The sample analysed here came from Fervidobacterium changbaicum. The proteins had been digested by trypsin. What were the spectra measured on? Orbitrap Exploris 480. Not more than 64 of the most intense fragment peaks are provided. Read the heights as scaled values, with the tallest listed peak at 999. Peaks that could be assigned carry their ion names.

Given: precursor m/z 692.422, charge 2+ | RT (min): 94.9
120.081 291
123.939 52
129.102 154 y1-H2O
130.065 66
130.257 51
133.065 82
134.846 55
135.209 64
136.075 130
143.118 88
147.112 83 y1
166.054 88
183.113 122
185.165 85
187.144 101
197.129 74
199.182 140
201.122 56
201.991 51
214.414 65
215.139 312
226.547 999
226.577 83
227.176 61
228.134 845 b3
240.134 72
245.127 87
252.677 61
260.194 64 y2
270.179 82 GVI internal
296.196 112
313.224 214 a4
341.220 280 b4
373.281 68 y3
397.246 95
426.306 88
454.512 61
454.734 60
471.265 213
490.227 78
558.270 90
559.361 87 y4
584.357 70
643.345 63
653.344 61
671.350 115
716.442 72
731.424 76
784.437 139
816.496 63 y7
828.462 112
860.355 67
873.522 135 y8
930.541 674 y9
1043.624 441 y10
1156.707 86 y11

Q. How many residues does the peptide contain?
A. Number of residues: 14.

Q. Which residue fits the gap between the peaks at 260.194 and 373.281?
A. Subtraction gives 113.087, which matches the residue mass of leucine or isoleucine (L/I) (113.084).

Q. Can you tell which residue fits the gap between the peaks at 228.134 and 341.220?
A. That is a gap of 113.086, so it matches leucine or isoleucine (L/I) (residue mass 113.084).

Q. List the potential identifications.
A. AGVIIGGGSLWLIK
Reliability: very high, 99%
Could also be: -

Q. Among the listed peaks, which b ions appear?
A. b3 and b4.

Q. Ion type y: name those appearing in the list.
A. y1, y2, y3, y4, y7, y8, y9, y10 and y11.